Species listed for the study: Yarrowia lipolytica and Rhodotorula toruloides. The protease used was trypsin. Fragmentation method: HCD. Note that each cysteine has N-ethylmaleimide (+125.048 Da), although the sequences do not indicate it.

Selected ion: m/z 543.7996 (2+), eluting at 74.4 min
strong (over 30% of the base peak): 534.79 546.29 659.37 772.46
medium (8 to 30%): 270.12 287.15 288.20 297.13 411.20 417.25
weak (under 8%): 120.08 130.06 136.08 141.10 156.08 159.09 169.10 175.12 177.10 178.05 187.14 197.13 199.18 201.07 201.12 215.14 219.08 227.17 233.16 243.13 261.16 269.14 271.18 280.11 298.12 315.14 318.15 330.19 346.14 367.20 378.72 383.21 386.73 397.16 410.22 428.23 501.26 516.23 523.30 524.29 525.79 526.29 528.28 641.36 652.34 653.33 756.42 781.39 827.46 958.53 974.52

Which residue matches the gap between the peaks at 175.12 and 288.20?
With a residue mass of 113.08, leucine or isoleucine (L/I) matches the gap of 113.08.

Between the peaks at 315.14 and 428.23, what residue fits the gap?
The peaks are 113.09 apart, matching leucine or isoleucine (L/I) with residue mass 113.08.

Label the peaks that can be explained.
immonium W (159.09), y1 (175.12), internal-LL-28 (199.18), internal-LE-28 (215.14), internal-LL (227.17), internal-LE (243.13), y2-17 (271.18), a2 (287.15), y2 (288.20), b2-18 (297.13), b2-17 (298.12), b2 (315.14), y5^2 (330.19), y6^2 (386.73), b3-18 (410.22), b3-17 (411.20), y3 (417.25), b3 (428.23), b4-18 (523.30), b4-17 (524.29), y4-18 (528.28), precursor-18^2 (534.79), y4 (546.29), y5-18 (641.36), b5-18 (652.34), b5-17 (653.33), y5 (659.37), y6 (772.46), b6-18 (781.39), y7 (958.53)

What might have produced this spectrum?
QWLLEELR
Probability: 0.99

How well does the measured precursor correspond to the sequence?
Expected m/z 543.8007; deviation -2.1 ppm.

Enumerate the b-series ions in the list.
b2 and b3.

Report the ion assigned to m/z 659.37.
The identity of the m/z 659.37 peak is y5: the last 5 residues (LEELR), charge 1+.

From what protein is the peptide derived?
Glyoxylate reductase (AAT19DRAFT_11036, A0A2S9ZYM4, Rhodotorula toruloides), residues 46 to 53; number of other genes with the same peptide: 3.